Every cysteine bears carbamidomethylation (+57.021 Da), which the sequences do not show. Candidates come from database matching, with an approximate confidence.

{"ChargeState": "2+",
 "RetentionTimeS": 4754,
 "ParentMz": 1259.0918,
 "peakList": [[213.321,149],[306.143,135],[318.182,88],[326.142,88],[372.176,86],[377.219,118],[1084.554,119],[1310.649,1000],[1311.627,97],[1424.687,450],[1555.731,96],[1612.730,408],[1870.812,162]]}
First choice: VTGFLEEEGMNPESTTETYAAIK
Confidence: very likely
Mods: none; Molecular formula: C109H169N25O41S; Precursor error: +2.5 ppm; Explained intensity: 85%; Bond coverage: 6 of 22; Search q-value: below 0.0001; Protein match: Glucose-6-phosphate dehydrogenase (zwf, A0ACD4BAP3); Residues: 326-348; Neutral mass: 2516.169 Da
Annotated peaks: [(306.143, "internal TGF"), (318.182, "internal GFL"), (372.176, "internal LEE"), (1084.554, "y10"), (1310.649, "y12"), (1424.687, "y13"), (1555.731, "y14"), (1612.730, "y15"), (1870.812, "y17")]

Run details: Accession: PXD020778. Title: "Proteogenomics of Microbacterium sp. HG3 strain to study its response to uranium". The sample originates from Microbacterium sp. Protein digestion was performed with trypsin. The measurements were made on Q Exactive HF.